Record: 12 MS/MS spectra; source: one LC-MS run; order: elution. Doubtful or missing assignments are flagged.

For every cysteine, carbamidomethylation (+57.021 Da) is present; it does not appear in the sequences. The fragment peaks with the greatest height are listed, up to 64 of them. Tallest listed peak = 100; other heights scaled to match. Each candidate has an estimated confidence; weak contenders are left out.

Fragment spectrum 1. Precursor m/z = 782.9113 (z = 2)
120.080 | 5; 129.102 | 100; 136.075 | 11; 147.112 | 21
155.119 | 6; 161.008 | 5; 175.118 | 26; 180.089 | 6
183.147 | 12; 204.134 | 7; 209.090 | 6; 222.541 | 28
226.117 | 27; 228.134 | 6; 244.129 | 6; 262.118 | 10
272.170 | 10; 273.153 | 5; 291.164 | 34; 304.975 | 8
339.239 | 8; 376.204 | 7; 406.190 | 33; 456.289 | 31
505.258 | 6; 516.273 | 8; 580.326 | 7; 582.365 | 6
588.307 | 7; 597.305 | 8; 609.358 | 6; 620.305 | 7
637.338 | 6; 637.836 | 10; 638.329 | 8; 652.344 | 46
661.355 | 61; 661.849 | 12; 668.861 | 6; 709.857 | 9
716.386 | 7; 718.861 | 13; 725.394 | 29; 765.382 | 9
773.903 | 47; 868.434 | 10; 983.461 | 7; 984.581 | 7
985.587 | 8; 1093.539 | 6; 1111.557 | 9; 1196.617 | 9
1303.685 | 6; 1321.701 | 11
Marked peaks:
129.102  y_1-H2O
147.112  y_1
204.134  y_2
226.117  b_2-H2O
244.129  b_2
273.153  y_3-H2O
291.164  y_3
339.239  int KPL
406.190  y_4
505.258  y_5
580.326  b_10^2
582.365  b_5
637.836  b_11^2
652.344  y_12-H2O^2
661.355  y_12^2
709.857  b_13^2
716.386  y_13-H2O^2
725.394  y_13^2
773.903  precursor-H2O^2
983.461  y_9
1093.539  y_10-H2O
1111.557  y_10
1303.685  y_12-H2O
1321.701  y_12
Peptide candidates:
1. DKPLKDVIIVDSGK with a calcium ion in place of two protons (+37.947 Da) (unlocalised) (good)
Organism: Mus musculus

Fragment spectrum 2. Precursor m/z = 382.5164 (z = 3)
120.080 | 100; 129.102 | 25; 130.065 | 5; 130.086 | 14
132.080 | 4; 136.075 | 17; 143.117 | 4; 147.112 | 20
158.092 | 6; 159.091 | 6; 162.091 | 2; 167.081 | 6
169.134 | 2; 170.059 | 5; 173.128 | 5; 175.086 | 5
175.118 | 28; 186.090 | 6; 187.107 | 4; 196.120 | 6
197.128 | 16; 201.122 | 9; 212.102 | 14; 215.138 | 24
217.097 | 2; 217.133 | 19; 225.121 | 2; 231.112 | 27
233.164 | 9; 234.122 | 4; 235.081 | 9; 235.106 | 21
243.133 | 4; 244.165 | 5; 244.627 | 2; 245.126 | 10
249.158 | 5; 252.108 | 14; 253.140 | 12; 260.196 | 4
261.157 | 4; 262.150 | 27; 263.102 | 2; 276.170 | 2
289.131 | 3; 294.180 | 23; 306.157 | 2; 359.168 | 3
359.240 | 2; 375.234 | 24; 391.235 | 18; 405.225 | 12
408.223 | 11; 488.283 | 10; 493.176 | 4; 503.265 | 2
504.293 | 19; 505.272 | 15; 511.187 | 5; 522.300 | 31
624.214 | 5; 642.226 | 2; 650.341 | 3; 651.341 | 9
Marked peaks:
120.080  imm F
129.102  y_1-H2O
130.086  y_1-NH3
147.112  y_1
196.120  y_3^2
235.081  b_2-NH3
252.108  b_2
276.170  y_2-H2O
294.180  y_2
391.235  y_3
493.176  b_5-H2O
511.187  b_5
624.214  b_6-H2O
642.226  b_6
Peptide candidates:
1. NHN[+0.9840]GSMLPFK (good)
Modified residues: deamidation on N3 | Organism: Mus musculus | Order not fixed by the main ion series: N1-H2, N3-S5

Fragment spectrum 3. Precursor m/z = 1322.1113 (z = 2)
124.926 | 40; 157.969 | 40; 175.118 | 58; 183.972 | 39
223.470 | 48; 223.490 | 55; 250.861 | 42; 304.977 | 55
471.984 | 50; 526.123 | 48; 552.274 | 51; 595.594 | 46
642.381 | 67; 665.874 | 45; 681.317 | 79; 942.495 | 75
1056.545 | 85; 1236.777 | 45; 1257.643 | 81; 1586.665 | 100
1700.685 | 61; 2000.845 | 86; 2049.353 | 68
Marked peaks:
175.118  y_1
552.274  y_4
642.381  b_6
681.317  y_5
942.495  b_8
1056.545  b_9
1586.665  y_13
2000.845  y_16
Peptide candidates:
1. KLTALDYHNPSGFNCKDETEFR at M+1 (good)
Modified residues: only the fixed ones | Organism: Mus musculus | Order not fixed by the main ion series: K1-D6, Y7-H8, P10-D17, T19-F21

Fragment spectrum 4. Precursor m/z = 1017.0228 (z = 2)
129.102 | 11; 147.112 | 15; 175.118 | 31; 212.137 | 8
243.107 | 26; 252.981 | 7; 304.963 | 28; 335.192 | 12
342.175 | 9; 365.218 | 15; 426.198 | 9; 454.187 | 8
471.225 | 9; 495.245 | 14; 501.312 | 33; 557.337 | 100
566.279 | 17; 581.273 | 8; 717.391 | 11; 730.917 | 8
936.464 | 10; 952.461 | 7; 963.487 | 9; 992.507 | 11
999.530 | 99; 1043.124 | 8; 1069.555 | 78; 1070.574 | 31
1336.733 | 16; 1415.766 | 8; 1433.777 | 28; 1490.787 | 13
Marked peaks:
175.118  y_1
365.218  int PPGL
454.187  b_5-NH3
471.225  b_5
557.337  y_5
581.273  b_7-H2O
717.391  y_14^2
963.487  b_11
1069.555  y_10
1336.733  y_13
1415.766  y_14-H2O
1433.777  y_14
1490.787  y_15
Peptide candidates:
1. QTSGPAGPPGLPATQDPATLR at M+1 (good)
Modified residues: none | Organism: Mus musculus | Order not fixed by the main ion series: Q1-P5, P9-L11, P12-D16, P17-L20

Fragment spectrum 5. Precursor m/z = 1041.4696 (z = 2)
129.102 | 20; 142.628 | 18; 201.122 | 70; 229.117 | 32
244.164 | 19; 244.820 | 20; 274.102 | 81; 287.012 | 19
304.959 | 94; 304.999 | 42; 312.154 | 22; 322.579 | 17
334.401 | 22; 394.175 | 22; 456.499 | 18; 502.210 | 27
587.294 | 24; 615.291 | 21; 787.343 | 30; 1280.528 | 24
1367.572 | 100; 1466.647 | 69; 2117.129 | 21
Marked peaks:
129.102  y_1-H2O
201.122  a_2
229.117  b_2
274.102  int TDG
312.154  b_3-H2O
394.175  y_3
502.210  b_5
587.294  a_6
615.291  b_6
787.343  y_6
1280.528  y_10
1367.572  y_11
1466.647  y_12
Peptide candidates:
1. EVTDGIVSTFNMHQQSCK at M+1 (good)
Modified residues: only the fixed ones | Organism: Mus musculus | Order not fixed by the main ion series: E1-V2, T3-G5, T9-M12, H13-Q15, S16-K18

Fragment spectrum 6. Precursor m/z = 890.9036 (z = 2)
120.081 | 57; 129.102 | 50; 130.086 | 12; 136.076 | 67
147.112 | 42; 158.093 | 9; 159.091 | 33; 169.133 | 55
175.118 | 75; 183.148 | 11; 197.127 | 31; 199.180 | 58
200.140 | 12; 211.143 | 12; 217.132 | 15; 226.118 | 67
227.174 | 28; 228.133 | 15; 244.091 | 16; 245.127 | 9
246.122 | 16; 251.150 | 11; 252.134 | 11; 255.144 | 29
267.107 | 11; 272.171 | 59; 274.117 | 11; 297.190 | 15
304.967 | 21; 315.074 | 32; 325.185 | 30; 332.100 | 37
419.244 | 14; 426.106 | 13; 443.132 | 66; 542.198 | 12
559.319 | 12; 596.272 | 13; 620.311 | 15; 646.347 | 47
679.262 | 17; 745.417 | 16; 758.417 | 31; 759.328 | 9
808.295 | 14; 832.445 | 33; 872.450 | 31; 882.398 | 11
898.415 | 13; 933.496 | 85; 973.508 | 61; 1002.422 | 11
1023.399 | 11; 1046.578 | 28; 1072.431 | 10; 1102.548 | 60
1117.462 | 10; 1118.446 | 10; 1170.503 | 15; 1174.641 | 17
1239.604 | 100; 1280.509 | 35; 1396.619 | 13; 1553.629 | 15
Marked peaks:
158.093  y_1-NH3
175.118  y_1
315.074  b_3-NH3
325.185  int NPL
332.100  b_3
419.244  y_3
426.106  b_4-NH3
443.132  b_4
542.198  b_5
620.311  y_10^2
679.262  b_6
758.417  y_6
808.295  b_7
872.450  y_7
882.398  precursor-NH3^2
973.508  y_8
1023.399  b_9
1102.548  y_9
1239.604  y_10
Peptide candidates:
1. CGNQ[-17.0265]VHETNPLEMLR (fair)
2. CGN[-17.0265]QVHETNPLEMLR (speculative)
Localization is not certain.

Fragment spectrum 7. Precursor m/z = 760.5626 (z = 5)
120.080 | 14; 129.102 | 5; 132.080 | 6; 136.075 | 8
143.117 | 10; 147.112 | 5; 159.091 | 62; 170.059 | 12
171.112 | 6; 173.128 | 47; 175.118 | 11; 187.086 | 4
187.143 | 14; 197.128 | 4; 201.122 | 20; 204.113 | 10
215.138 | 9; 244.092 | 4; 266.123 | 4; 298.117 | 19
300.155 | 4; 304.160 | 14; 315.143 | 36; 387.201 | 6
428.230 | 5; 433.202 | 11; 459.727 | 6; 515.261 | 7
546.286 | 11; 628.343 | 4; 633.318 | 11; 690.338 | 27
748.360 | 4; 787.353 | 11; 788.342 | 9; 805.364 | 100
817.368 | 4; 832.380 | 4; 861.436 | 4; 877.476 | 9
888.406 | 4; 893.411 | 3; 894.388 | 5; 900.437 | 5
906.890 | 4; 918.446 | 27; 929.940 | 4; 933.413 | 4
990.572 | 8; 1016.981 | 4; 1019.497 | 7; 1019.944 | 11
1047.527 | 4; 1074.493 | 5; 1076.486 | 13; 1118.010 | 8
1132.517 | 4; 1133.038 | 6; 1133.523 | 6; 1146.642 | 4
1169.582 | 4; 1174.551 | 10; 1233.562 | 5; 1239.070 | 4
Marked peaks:
120.080  imm F
159.091  imm W
173.128  a_2
175.118  y_1
187.143  int LT-CO
197.128  int PV
201.122  b_2
215.138  int LT
304.160  y_2
315.143  int WQ
387.201  b_3
428.230  int WQL
433.202  y_3
459.727  y_8^2
515.261  b_4
546.286  y_4
628.343  b_5
633.318  y_5
690.338  y_6
787.353  y_7-H2O
788.342  y_7-NH3
805.364  y_7
900.437  y_8-H2O
918.446  y_8
1019.497  y_9
Peptide candidates:
1. TVWQLSDSSPVDHSSFHRPEFPELTLN[+0.9840]GSLEER at M+1 (good)
Modified residues: deamidation on N27 | Organism: Mus musculus | Order not fixed by the main ion series: T1-V2, S6-L24

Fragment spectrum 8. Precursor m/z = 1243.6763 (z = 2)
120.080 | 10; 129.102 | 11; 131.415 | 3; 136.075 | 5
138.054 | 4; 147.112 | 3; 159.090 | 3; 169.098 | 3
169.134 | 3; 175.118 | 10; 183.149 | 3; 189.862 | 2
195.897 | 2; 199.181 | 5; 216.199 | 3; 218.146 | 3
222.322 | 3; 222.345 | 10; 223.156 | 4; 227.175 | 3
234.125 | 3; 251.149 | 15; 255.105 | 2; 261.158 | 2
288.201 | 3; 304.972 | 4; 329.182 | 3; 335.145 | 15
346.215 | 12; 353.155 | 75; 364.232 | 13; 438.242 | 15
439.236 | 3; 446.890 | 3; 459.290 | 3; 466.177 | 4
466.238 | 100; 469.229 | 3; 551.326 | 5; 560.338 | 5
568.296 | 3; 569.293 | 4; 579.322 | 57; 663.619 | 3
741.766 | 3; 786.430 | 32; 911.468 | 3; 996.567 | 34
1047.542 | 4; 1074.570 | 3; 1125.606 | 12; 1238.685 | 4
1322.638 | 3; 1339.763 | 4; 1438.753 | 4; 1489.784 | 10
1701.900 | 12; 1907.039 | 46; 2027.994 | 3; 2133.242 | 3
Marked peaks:
129.102  y_1-H2O
147.112  y_1
199.181  int II-CO
218.146  y_2
223.156  int HI-CO
227.175  int II
251.149  int HI
329.182  y_3-NH3
335.145  b_3-H2O
353.155  b_3
364.232  int HII
438.242  a_4
459.290  y_4
466.238  b_4
469.229  int PLEE
551.326  a_5
560.338  y_5
568.296  int PLEEV
569.293  int PETLQ
579.322  b_5
786.430  y_7
996.567  y_9
1047.542  b_9
1125.606  y_10
1238.685  y_11
1489.784  b_13
1907.039  y_17
Peptide candidates:
1. SQHIIPLEEVTLEPLPETLQAK at M+1 (firm)
Modified residues: none | Organism: Mus musculus | Order not fixed by the main ion series: S1-H3, P6-E9, V10-T11, P14-L15, P16-E17, L19-Q20

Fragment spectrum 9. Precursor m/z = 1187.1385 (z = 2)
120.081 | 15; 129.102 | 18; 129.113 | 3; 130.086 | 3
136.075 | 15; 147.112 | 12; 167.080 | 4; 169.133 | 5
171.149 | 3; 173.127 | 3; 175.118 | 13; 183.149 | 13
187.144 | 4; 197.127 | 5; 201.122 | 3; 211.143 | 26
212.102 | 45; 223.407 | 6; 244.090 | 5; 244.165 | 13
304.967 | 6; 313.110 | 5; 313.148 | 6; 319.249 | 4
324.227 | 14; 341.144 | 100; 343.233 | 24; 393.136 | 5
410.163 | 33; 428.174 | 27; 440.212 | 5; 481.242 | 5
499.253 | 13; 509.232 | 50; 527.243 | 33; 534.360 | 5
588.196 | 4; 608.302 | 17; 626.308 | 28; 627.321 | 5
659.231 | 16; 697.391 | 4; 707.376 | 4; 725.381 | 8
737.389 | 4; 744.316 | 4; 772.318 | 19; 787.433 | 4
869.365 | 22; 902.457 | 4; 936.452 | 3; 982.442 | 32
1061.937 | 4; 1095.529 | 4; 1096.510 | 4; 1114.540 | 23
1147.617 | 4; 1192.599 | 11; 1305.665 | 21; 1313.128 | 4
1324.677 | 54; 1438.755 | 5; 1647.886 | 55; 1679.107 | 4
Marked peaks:
129.102  y_1-H2O
130.086  y_1-NH3
147.112  y_1
171.149  a_2
324.227  int PII
341.144  int PNE
343.233  y_3
428.174  int PNES
440.212  int VPNE
527.243  int PNESV
534.360  int PIIPI
588.196  int PDDME
608.302  b_6-H2O
626.308  b_6
659.231  int PDDMEA
707.376  b_7-H2O
725.381  b_7
787.433  y_7
902.457  y_8
1114.540  y_10
1324.677  y_12
1647.886  y_15
Peptide candidates:
1. VVPNESVPIIPIPDDMEAIPVK at M+1 (good)
Modified residues: none | Organism: Mus musculus | Order not fixed by the main ion series: V1-S6, P8-I10, P11-I12, P13-D14, M16-I19, P20-V21

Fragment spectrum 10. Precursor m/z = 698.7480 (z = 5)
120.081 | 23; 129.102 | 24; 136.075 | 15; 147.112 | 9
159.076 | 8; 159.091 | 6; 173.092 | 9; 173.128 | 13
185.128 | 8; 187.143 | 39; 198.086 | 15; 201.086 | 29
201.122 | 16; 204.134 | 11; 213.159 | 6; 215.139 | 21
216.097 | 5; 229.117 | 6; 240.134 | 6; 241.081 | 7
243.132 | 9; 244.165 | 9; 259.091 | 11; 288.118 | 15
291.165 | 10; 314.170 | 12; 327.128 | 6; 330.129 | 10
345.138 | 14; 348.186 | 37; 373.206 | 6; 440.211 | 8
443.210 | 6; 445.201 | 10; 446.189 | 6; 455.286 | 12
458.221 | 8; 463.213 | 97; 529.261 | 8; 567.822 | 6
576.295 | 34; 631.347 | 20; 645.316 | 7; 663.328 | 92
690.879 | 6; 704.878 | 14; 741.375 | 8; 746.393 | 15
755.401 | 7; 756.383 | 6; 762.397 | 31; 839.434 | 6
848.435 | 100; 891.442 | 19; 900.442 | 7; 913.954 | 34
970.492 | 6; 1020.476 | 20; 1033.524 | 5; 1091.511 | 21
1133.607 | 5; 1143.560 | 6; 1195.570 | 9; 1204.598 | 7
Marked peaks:
120.081  imm F
129.102  y_1-H2O
147.112  y_1
159.076  int GT
173.092  int TA
173.128  int SL-CO
185.128  int LA
187.143  a_2
198.086  int GSA-H2O
201.086  int AE
201.122  int SL
204.134  y_2
215.139  b_2
216.097  int GSA
229.117  int ID
241.081  int EE-H2O
243.132  int EL
244.165  a_3
259.091  int EE
288.118  int TAD
291.165  y_3
314.170  int AEL
330.129  int AEE
345.138  int GSAE
348.186  y_4
373.206  b_4
443.210  int ELAE
445.201  y_5-H2O
446.189  y_5-NH3
463.213  y_5
576.295  y_6
631.347  b_12^2
645.316  y_7-H2O
663.328  y_7
704.878  b_13^2
746.393  b_14-H2O^2
755.401  b_14^2
762.397  y_8
839.434  b_16-H2O^2
848.435  b_16^2
891.442  y_9
913.954  b_17^2
970.492  b_18^2
1020.476  y_10
1033.524  b_20-H2O^2
1091.511  y_11
1204.598  y_12
Peptide candidates:
1. TIGTKPVAHIDQFTADMLGSAELAEEVSLN[+0.9840]GSGK at M+2 (good)
Modified residues: deamidation on N30 | Organism: Mus musculus | Order not fixed by the main ion series: T1-I2, G3-T4, K5-Q12, A15-D16, G19-E22

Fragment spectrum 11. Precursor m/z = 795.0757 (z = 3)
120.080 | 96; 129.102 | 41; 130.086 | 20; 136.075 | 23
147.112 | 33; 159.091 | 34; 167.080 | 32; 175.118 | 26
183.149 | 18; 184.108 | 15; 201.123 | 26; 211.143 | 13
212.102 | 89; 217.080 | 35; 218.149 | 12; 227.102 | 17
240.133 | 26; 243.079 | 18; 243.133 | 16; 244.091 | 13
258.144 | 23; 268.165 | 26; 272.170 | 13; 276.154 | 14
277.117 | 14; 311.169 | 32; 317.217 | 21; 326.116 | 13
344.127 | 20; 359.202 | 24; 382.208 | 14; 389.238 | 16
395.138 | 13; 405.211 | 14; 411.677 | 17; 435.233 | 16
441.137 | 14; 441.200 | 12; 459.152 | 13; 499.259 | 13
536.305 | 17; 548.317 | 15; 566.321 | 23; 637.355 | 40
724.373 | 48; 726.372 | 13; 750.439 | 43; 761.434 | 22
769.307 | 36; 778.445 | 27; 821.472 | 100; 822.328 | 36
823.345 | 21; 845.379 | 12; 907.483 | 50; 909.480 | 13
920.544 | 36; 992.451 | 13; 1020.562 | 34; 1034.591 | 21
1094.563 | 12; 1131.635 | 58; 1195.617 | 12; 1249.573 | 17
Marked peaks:
120.080  imm F
129.102  y_1-H2O
130.086  y_1-NH3
147.112  y_1
201.123  y_2-NH3
218.149  y_2
240.133  b_2-H2O
258.144  b_2
317.217  y_3
405.211  b_3
778.445  y_7
907.483  y_8
1020.562  y_9
1249.573  b_10
Peptide candidates:
1. EKFPEVDQFEIIESFNIVAK at M+1 (good)
Modified residues: none | Organism: Mus musculus | Order not fixed by the main ion series: E1-K2, P4-E10, S14-I17

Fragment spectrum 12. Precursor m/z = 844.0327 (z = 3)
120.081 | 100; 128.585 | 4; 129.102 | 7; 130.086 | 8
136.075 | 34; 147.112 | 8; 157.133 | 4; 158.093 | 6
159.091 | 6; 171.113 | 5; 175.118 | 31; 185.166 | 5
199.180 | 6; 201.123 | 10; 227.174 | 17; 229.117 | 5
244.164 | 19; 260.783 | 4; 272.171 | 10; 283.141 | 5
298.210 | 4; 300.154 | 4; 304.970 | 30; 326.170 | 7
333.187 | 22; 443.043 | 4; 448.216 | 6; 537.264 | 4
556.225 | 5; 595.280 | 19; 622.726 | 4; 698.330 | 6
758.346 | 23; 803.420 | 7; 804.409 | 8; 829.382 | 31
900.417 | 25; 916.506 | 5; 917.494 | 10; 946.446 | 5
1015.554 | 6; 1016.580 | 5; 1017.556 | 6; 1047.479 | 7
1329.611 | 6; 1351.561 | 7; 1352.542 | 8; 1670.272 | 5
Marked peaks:
120.081  imm F
136.075  imm Y
158.093  y_1-NH3
175.118  y_1
199.180  a_2
227.174  b_2
298.210  b_3
333.187  y_3
448.216  y_4
595.280  y_5
758.346  y_6
829.382  y_7
900.417  y_8
1047.479  y_9
1351.561  b_12
Peptide candidates:
1. ILAPDM[+15.9949]FTESDDMFAAYFDSAR at M+1 (fair)
2. ILAPDMFTESDDM[+15.9949]FAAYFDSAR at M+1 (speculative)
Localization is not certain.

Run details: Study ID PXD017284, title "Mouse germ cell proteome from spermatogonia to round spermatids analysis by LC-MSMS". The sample was prepared from Mus musculus. Sample conditions: material: male germ cells; fraction: fraction 2. Digestion protease: trypsin. Peptides were fragmented with HCD and the spectra were recorded on Q Exactive HF.